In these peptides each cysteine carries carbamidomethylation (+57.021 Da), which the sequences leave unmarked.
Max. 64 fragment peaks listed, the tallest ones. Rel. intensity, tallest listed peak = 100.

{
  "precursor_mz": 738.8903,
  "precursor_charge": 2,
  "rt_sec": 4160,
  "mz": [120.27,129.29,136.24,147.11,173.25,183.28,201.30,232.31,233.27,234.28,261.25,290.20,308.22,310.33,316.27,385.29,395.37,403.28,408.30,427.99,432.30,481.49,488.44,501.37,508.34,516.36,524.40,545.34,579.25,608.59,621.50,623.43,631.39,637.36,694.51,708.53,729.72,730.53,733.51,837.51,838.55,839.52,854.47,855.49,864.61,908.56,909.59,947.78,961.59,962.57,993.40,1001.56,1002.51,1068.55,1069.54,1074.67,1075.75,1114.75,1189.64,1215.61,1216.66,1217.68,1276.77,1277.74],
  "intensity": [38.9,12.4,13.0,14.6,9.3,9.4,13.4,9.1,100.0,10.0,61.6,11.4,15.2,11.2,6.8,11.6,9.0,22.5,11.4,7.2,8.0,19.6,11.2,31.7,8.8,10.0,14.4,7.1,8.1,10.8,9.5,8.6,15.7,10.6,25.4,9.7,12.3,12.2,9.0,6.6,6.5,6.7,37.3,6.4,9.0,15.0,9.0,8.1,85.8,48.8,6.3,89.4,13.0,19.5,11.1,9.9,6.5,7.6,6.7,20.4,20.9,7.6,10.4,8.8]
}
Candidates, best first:
1. LSSDLPNELLYGR (confidence 99%)
PTMs: none | Elemental formula: C65H105N17O22 | Explained intensity: 32% | Cleavages seen: 9 of 12 | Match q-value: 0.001 | Neutral mass: 1475.766 Da | Residues whose order the peaks leave open: L1-S2, N7-E8, G12-R13
Labelled peaks:
ion	m/z
immonium Y	136.24
a_2	173.25
b_2-H2O	183.28
b_2	201.30
y_2	232.31
b_4-H2O	385.29
y_3	395.37
b_4	403.28
y_8 2+	481.49
a_5	488.44
y_4	508.34
b_5	516.36
y_5	621.50
y_6-NH3	733.51
b_8-NH3	839.52
y_7	864.61
y_8	961.59
y_8 iso1	962.57
y_9	1074.67
y_9 iso1	1075.75
y_10	1189.64
y_11	1276.77
y_11 iso1	1277.74

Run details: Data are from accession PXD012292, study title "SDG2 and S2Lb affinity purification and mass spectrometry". The sample originates from Arabidopsis thaliana. Affinity purification-mass spectrometry was used to identify proteins interacting with the Arabidopsis histone H3K4 methyltransferase SDG2 and the COMPASS-like subunit S2Lb. Immunoprecipitates from myc-SDG2 and S2Lb-GFP expressing seedlings were compared with wild-type seedling controls across biological replicates. Conditions of this sample: material: seedlings; time: 10 days old. Enzyme: trypsin. What were the spectra measured on? Orbitrap Fusion. Expect fragment mass errors of up to 0.5 m/z.